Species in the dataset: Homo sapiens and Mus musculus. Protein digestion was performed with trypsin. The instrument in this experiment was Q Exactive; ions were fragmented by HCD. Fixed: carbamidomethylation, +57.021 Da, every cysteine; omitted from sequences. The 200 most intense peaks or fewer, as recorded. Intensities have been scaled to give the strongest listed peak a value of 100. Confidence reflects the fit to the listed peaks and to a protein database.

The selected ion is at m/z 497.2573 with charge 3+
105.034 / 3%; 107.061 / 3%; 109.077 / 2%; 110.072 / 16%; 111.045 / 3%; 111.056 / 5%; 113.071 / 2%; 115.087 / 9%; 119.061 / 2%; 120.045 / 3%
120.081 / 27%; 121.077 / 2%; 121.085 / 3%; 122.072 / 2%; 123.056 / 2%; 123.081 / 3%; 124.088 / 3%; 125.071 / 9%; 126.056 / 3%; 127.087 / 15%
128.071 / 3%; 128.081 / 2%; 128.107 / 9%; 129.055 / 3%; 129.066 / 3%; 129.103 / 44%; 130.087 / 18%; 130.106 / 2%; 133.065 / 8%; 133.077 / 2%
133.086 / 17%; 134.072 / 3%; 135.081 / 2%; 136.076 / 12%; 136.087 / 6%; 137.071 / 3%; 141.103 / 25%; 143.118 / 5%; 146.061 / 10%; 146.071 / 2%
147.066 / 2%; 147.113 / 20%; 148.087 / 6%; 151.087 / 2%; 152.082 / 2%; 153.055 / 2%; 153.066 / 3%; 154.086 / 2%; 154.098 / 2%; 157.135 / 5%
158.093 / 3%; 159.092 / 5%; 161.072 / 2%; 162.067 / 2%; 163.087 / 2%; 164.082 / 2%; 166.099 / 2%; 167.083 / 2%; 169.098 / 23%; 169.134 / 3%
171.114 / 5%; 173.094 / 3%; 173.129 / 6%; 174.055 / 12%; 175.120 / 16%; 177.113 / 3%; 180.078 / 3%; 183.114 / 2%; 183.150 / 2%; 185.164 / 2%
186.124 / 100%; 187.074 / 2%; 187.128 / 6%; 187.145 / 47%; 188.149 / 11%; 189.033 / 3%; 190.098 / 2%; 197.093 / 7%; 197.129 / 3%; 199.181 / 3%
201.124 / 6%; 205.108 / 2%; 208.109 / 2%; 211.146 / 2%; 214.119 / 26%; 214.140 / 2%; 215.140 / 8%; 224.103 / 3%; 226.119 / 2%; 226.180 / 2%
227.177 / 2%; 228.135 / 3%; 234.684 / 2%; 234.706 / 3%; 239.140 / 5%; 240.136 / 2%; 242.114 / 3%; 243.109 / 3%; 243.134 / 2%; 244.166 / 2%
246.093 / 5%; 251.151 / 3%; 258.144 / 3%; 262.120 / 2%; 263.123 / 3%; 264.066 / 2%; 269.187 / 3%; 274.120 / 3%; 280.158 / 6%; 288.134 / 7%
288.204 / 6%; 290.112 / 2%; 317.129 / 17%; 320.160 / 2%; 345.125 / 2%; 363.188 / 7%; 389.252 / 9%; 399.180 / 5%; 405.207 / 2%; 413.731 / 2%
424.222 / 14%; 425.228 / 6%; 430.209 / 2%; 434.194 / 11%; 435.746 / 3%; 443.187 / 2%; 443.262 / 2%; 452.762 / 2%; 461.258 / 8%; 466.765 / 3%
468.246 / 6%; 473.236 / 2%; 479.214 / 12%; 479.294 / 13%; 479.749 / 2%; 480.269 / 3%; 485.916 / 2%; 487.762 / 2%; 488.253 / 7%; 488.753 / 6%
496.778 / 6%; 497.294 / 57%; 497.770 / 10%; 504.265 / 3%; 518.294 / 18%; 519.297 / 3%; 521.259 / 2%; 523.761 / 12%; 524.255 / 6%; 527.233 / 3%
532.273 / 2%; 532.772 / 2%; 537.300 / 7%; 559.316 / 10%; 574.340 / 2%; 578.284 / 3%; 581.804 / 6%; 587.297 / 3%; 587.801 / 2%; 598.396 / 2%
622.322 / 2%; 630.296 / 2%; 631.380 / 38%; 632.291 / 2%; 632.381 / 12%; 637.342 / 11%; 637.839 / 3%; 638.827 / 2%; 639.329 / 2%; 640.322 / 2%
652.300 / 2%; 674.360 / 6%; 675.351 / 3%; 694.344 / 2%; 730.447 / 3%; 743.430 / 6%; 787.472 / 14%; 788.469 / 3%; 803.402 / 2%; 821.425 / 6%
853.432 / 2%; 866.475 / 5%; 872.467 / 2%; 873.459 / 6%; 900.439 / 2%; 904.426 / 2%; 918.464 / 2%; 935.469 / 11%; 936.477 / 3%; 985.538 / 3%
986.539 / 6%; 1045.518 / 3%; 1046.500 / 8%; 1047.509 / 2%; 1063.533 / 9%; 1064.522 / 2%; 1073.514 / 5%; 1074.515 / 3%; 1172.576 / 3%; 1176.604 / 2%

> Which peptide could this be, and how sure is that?
NVNVQNFHISW(+3.99)K, highly likely, 90%

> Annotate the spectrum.
  186.12 a2
  129.10 y1-H2O
  120.08 Imm-F
  214.12 b2
  169.10 y2++
  147.11 y1
  130.09 y1-NH3
  110.07 Imm-H
  424.22 y3
  523.76 y8-NH3++
  935.47 y7
  1063.53 y8
  1046.50 y8-NH3
  197.09 b2-NH3
  537.30 y4
  187.13 a2 13C
  674.36 y5
  821.43 y6
  425.23 y3 13C
  581.80 y9++
  468.25 y7++
  399.18 int NFH
  159.09 Imm-W
  1045.52 y8-H2O
  519.30 y4-H2O
  121.09 Imm-F 13C
  936.48 y7 13C
  527.23 int QNFH
  652.30 b6-NH3
  1047.51 y8-NH3 13C
  532.27 y8++
  638.83 y10++
  130.11 y1-H2O 13C
  532.77 y8++ 13C
  639.33 y10++ 13C
  320.16 y2-NH3
  918.46 y7-NH3

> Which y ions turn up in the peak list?
y1, y2, y3, y4, y5, y6, y7, y8, y9 and y10.